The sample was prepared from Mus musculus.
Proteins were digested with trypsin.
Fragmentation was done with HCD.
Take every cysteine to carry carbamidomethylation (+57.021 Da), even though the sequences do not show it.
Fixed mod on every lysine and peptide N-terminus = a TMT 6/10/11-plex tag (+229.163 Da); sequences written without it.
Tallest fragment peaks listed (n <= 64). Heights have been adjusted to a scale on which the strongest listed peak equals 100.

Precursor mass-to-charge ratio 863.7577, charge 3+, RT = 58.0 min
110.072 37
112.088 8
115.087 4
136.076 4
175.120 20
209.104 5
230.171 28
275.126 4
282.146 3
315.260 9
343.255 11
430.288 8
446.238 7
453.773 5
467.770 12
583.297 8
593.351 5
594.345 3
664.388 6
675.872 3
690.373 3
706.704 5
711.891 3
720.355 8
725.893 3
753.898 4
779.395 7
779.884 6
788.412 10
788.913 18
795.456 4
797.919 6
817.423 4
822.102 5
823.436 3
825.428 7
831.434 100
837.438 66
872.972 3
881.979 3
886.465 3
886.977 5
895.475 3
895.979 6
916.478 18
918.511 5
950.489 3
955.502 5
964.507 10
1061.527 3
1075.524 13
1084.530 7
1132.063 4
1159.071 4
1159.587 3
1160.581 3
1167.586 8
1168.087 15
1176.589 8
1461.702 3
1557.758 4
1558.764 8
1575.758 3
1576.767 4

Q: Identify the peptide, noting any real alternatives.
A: LSYAGGRPPSYAGS[Phospho]PVHHAAER (confidence 0.95)

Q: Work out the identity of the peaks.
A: 110.072 Imm-H; 112.088 Imm-R-NH3; 136.076 Imm-Y; 175.120 y1; 230.171 tag ion; 282.146 internal-PPS; 315.260 a1; 343.255 b1; 430.288 b2; 446.238 y4; 467.770 b7++; 583.297 y5; 593.351 b3; 664.388 b4; 720.355 y6; 753.898 b13++; 788.412 b14-H3PO4++; 788.913 b14-H3PO4++ iso1; 886.465 b16-H3PO4++; 916.478 y8; 1557.758 y15-H3PO4